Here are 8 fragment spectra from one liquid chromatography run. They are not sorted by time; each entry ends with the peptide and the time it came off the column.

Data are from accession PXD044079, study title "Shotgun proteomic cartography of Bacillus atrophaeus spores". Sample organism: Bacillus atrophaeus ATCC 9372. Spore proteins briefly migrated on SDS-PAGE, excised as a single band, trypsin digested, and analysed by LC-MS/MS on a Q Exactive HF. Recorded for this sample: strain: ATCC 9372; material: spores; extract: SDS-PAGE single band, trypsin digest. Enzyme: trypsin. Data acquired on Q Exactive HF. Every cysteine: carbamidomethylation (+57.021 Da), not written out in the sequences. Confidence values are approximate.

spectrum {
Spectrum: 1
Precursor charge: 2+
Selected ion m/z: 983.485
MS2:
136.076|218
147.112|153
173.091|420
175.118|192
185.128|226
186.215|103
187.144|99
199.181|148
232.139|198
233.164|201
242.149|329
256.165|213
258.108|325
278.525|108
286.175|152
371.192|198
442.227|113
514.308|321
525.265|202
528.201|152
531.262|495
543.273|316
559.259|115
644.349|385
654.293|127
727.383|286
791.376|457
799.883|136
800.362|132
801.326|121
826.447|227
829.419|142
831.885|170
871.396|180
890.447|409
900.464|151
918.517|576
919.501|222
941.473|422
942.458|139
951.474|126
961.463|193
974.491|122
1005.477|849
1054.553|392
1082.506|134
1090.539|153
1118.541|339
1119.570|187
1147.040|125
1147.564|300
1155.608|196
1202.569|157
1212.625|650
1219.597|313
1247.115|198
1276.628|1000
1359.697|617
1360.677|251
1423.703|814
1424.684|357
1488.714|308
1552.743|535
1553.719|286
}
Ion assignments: 173.091 is b2, 175.118 is y1, 185.128 is int AI, 232.139 is y2, 242.149 is int IQ, 258.108 is int QE, 286.175 is b3, 371.192 is int IQE, 442.227 is int AIQE, 525.265 is b5-H2O, 531.262 is y5, 543.273 is b5, 644.349 is y6, 727.383 is y7-CH4SO, 791.376 is y7, 826.447 is y8-CH4SO, 831.885 is y15-H2O++, 890.447 is y8, 941.473 is y9-CH4SO, 974.491 is p-H2O++, 1005.477 is y9, 1054.553 is y10-CH4SO, 1118.541 is y10, 1155.608 is y11-CH4SO, 1202.569 is y11-NH3, 1212.625 is y12-CH4SO, 1219.597 is y11, 1276.628 is y12, 1359.697 is y13-CH4SO, 1423.703 is y13, 1552.743 is y14
Best candidate: TAIQEFGTLDVM[+15.9949]INNAGR
Conf.: 0.99
Also possible: -
Eluted at 106.2 min

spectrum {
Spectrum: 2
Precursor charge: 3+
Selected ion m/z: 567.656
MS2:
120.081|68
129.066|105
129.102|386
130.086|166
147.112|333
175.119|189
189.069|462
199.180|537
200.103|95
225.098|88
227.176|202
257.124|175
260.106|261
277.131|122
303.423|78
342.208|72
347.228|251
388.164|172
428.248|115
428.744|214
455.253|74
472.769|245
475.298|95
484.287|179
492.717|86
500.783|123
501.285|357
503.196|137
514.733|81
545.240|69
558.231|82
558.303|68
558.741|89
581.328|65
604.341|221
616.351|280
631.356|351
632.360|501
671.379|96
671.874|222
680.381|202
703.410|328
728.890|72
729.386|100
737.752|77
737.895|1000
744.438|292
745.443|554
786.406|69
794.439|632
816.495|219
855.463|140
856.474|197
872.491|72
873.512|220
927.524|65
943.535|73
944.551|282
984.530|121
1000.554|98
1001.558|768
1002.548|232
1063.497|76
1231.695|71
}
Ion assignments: 175.119 is y1, 199.180 is a2, 227.176 is b2, 475.298 is y4, 604.341 is y5, 616.351 is y11++, 671.379 is y12-H2O++, 671.874 is y12-NH3++, 680.381 is y12++, 703.410 is y6, 728.890 is y13-H2O++, 729.386 is y13-NH3++, 737.895 is y13++, 794.439 is y14++, 816.495 is y7, 1231.695 is y11
Best candidate: ILDQSAEKIVETAKR
Conf.: 0.99
Also possible: -
Eluted at 58.0 min

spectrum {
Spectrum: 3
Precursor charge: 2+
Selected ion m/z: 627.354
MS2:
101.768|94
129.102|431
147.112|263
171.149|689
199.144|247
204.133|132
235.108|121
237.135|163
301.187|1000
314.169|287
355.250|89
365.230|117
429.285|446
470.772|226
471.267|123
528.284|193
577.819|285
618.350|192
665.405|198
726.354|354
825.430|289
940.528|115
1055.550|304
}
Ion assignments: 129.102 is y1-H2O, 147.112 is y1, 171.149 is a2, 199.144 is b2, 204.133 is y2, 237.135 is int HV, 301.187 is y3, 314.169 is b3, 365.230 is int HVK, 429.285 is y4, 470.772 is y8++, 528.284 is y9++, 577.819 is y10++, 618.350 is p-H2O++, 665.405 is y6, 726.354 is b6, 825.430 is b7, 940.528 is y8, 1055.550 is y9
Best candidate: VVDFQHVKPGK
Conf.: 0.99
Also possible: -
Eluted at 34.7 min

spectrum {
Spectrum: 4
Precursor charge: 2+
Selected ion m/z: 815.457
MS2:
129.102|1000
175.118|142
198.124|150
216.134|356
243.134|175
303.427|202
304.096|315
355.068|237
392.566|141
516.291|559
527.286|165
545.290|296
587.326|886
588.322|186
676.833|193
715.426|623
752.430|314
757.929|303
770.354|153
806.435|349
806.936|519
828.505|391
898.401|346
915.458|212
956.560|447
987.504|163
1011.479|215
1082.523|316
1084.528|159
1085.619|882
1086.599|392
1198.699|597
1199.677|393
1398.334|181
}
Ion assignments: 175.118 is y1, 198.124 is int SK-H2O, 216.134 is int SK, 243.134 is int LE, 516.291 is y4, 527.286 is b5-H2O, 545.290 is b5, 587.326 is y5, 715.426 is y6, 757.929 is y13++, 806.435 is p-H2O++, 806.936 is p-NH3++, 828.505 is y7, 956.560 is y8, 1085.619 is y9, 1198.699 is y10
Best candidate: DTSKLEQIKAPFPR
Conf.: 0.90
Also possible: -
Eluted at 66.3 min

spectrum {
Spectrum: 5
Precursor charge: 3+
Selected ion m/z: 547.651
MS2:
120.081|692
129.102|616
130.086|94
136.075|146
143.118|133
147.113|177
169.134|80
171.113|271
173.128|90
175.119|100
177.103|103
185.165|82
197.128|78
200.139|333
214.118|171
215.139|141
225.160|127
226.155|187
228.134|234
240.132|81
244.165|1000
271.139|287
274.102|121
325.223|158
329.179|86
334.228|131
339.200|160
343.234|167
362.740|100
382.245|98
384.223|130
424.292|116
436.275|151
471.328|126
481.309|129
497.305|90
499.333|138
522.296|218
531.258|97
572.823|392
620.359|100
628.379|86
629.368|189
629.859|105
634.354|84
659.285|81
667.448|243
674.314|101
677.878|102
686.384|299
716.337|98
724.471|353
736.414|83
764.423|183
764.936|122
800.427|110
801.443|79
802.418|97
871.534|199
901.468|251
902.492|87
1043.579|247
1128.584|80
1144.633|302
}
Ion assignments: 120.081 is imm(F), 129.102 is y1-H2O, 130.086 is y1-NH3, 143.118 is a2, 147.113 is y1, 169.134 is int PV-CO, 171.113 is b2, 197.128 is int PV, 200.139 is int NL-CO, 214.118 is int VN, 215.139 is int LT, 226.155 is y2-H2O, 228.134 is int NL, 244.165 is y2, 271.139 is int GVN, 274.102 is int TGD, 325.223 is y3-H2O, 329.179 is int NLT, 334.228 is y6++, 343.234 is y3, 362.740 is y7++, 382.245 is int GPVK, 384.223 is b4, 424.292 is int PVKV, 436.275 is y8++, 471.328 is y4, 497.305 is b5, 522.296 is y10++, 572.823 is y11++, 620.359 is y12-H2O++, 629.368 is y12++, 667.448 is y6, 677.878 is y13-NH3++, 686.384 is y13++, 724.471 is y7, 764.423 is y15++, 871.534 is y8, 1043.579 is y10, 1144.633 is y11
Best candidate: LGVNLTGDFGPVKVPK
Conf.: 0.99
Also possible: -
Eluted at 95.2 min

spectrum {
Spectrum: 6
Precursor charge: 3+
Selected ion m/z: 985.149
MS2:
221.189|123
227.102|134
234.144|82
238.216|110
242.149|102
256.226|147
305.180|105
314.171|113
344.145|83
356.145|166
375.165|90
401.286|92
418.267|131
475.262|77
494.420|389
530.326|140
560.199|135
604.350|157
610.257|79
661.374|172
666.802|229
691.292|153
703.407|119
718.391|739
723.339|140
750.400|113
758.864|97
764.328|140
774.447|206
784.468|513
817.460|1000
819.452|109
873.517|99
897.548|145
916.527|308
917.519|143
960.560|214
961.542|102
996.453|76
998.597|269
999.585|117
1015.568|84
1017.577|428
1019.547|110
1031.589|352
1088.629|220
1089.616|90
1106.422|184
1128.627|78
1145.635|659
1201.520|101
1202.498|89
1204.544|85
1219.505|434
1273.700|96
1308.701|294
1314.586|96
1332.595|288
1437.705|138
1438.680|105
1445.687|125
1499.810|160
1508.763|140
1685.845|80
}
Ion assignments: 242.149 is b2, 314.171 is int LAE, 344.145 is int DDL, 401.286 is y3, 530.326 is y4, 661.374 is y5, 718.391 is y6, 817.460 is y7, 916.527 is y8, 1017.577 is y9, 1088.629 is y10, 1106.422 is b9, 1128.627 is y11-NH3, 1145.635 is y11, 1201.520 is b10-H2O, 1202.498 is b10-NH3, 1219.505 is b10, 1308.701 is y12, 1314.586 is b11-H2O, 1332.595 is b11, 1445.687 is b12, 1508.763 is y14
Best candidate: LQDQFEDDDLILAEYGATVVGMEILR
Conf.: 0.90
Also possible: -
Eluted at 122.8 min

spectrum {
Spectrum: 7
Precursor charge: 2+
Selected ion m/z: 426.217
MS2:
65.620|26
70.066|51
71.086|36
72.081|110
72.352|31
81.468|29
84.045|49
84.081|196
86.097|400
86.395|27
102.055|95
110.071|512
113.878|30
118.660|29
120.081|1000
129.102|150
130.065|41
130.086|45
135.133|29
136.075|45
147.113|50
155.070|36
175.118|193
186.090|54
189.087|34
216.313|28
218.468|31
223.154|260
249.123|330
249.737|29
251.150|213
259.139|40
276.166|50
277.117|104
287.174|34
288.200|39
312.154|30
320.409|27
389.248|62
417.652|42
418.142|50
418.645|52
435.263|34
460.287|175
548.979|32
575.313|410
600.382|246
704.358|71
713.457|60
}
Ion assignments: 84.045 is imm(E-H2O), 86.097 is imm(L/I), 102.055 is imm(E), 120.081 is imm(F), 175.118 is y1, 249.123 is a2, 259.139 is y2-NH3, 276.166 is y2, 277.117 is b2, 389.248 is y3, 460.287 is y4, 575.313 is y5, 704.358 is y6
Best candidate: FEDAITR
Conf.: 0.99
Also possible: -
Eluted at 43.6 min

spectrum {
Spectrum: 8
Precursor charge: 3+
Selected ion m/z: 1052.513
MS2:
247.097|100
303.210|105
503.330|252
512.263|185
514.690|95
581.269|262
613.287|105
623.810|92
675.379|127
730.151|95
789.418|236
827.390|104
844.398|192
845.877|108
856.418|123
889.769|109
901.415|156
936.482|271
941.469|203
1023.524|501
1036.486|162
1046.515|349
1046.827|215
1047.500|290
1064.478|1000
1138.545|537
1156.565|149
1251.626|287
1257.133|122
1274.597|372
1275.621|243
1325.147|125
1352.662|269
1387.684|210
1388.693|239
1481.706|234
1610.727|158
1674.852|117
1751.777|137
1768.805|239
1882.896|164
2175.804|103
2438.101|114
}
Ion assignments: 303.210 is y2, 503.330 is y4, 512.263 is y9++, 581.269 is b11++, 675.379 is y6, 789.418 is y7, 844.398 is b8, 856.418 is y15++, 901.415 is b9, 936.482 is y8, 941.469 is y17++, 1023.524 is y9, 1036.486 is a10, 1046.515 is y19++, 1046.827 is p-NH3+++, 1064.478 is b10, 1138.545 is y10, 1156.565 is y21++, 1251.626 is y11, 1274.597 is b12, 1325.147 is y24++, 1352.662 is y12, 1387.684 is b13, 1388.693 is b13 iso1, 1481.706 is y13, 1751.777 is y16-NH3, 1768.805 is y16
Best candidate: ATYGNHSLGYPILGTEETLDSFNGDSLRK
Conf.: 0.99
Also possible: -
Eluted at 103.1 min